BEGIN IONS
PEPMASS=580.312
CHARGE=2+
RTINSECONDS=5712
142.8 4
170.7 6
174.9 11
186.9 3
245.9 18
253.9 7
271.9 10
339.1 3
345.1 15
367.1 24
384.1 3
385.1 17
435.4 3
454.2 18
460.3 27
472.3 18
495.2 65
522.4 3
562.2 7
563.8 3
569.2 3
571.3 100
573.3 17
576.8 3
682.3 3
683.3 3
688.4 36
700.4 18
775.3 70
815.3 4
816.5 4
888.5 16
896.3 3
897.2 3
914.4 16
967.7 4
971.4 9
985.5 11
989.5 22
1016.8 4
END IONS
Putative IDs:
#1 GITISDLDVAR, 0.99
Calculated mass: 1158.6245 Da
Matched intensity: 91%
Protein: AtoD: acyl CoA:acetate/3-ketoacid CoA transferase, alpha subunit (atoD, K0NMI6)
Residues: 207-217
Taxon: Desulfobacula toluolica
Neutral mass: 1158.609 Da
What each peak is: y1 = 174.9 | y2 = 245.9 | b3-H2O = 253.9 | b3 = 271.9 | y3 = 345.1 | b4-H2O = 367.1 | b4 = 385.1 | b5-H2O = 454.2 | y4 = 460.3 | b5 = 472.3 | y9^2+ = 495.2 | b6-H2O = 569.2 | precursor-H2O^2+ = 571.3 | y5 = 573.3 | b7-H2O = 682.3 | y6 = 688.4 | b7 = 700.4 | y7 = 775.3 | b8 = 815.3 | y8 = 888.5 | b9-H2O = 896.3 | b9 = 914.4 | y9-H2O = 971.4 | b10 = 985.5 | y9 = 989.5

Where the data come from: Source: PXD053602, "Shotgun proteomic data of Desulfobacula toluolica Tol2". Organism(s): Desulfobacula toluolica Tol2. The sample: strain: Tol2; material: cells. The protein sample was treated with trypsin for digestion. Instrument for these spectra: Bruker Daltonics amaZon series. Fragment tolerance: 0.5 m/z.